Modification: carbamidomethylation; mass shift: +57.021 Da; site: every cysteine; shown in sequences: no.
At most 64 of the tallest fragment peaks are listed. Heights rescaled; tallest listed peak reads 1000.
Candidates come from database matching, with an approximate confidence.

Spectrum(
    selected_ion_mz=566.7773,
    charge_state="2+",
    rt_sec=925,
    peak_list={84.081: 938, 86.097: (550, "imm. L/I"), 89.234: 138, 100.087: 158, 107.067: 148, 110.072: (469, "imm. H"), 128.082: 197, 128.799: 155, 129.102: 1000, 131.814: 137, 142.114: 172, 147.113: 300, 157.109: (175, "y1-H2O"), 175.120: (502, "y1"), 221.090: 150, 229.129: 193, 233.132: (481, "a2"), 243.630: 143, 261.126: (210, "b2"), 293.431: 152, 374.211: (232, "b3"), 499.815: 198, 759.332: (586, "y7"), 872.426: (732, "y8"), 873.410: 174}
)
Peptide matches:
1) M[+15.9949]ILGSDSHTR | probable, 90%
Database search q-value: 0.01; Protein match: Aconitase domain protein (ANACAC_01202, B0MCB1); Location: 151-160; Taxon: Anaerostipes caccae; Measured neutral mass: 1131.540 Da; Residues whose order the peaks leave open: M1-I2, G4-T9

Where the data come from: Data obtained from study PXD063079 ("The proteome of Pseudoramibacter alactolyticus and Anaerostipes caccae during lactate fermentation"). Species in the dataset: Anaerostipes caccae and Pseudoramibacter alactolyticus. Recorded for this sample: material: cells; time: mid-exponential phase. Enzyme: trypsin. Fragmentation: HCD; instrument: Q Exactive.